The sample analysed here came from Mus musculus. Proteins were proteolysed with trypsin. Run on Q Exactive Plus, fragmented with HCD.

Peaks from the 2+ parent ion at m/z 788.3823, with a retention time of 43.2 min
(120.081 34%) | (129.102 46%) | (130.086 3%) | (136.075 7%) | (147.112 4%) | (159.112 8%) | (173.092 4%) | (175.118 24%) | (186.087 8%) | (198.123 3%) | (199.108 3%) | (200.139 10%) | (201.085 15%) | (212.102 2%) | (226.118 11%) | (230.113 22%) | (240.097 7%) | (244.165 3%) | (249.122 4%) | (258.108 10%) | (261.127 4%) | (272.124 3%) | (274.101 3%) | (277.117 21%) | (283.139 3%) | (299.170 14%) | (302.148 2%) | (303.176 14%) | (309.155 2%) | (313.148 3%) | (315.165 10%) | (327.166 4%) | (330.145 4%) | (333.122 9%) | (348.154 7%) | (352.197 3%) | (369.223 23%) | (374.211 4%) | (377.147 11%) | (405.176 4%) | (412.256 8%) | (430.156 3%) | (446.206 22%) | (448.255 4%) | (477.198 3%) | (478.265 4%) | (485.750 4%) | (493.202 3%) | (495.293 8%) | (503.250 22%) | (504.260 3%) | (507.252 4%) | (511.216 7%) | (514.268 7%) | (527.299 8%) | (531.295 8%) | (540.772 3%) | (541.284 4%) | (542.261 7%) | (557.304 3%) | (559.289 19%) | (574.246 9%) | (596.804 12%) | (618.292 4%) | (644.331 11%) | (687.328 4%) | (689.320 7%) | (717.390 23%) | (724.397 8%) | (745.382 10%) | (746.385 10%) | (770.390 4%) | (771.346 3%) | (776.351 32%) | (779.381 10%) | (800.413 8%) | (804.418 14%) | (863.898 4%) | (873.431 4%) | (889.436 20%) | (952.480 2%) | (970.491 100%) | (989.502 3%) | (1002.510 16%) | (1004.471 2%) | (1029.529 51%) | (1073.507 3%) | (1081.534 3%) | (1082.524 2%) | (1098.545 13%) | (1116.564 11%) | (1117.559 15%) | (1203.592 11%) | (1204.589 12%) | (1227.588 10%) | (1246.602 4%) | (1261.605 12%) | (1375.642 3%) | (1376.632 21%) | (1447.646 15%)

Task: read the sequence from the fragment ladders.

Converting the precursor at m/z 788.3823 (2+) to neutral mass gives 1574.750 Da.

In the y series, reading runs from the C-terminus and begins at water plus a proton (19.018):
y1 175.118: +156.100 = R
y2 303.176: +128.058 = Q
y4 503.250: +200.074 = a gap (could be A + E, in either order)
y5 618.292: +115.042 = D
y6 689.320: +71.028 = A
y7 776.351: +87.031 = S
y8 889.436: +113.085 = L/I
y9 1002.510: +113.074 = L/I
y11 1204.589: +202.079 = a gap (could be A + M, or T + T, in either order)
y12 1261.605: +57.016 = G
y13 1376.632: +115.027 = D
Delta mass, final y ion to intact peptide (MH+): 199.13 = a gap (could be A + K, in either order)

b series from the N-terminal end, starting value H+ (1.007):
b2 200.139: +199.132 = a gap (could be A + K, in either order)
b3 315.165: +115.026 = D
b? 574.246: +259.081 = a gap (could be C(+57.02) + V, or M + Q, in either order)
b? 687.328: +113.082 = L/I
b? 800.413: +113.085 = L/I
b? 1073.507: +273.094 = a gap (could be S + W, in either order)

So far the sequence reads [199.132 Da]DG[202.079 Da]LLSAD[200.074 Da]QR, with masses in place of the unread parts. Any L could be I.

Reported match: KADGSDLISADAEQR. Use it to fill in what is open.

199.132: KA, 199.132 by calculation
202.079: SD, 202.059 by calculation
200.074: AE, 200.080 by calculation
Total: 1574.754 Da calculated, 1574.750 Da from the precursor.

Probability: 99%
Fragment ions: 175.118 y1+ | 200.139 b2+ | 258.108 int(ADA) | 274.101 int(SAD) | 303.176 y2+ | 315.165 b3+ | 503.250 y4+ | 574.246 b6+ | 618.292 y5+ | 687.328 b7+ | 689.320 y6+ | 776.351 y7+ | 779.381 precursor-H2O++ | 800.413 b8+ | 889.436 y8+ | 1002.510 y9+ | 1073.507 b11+ | 1117.559 y10+ | 1204.589 y11+ | 1261.605 y12+ | 1376.632 y13+ | 1447.646 y14+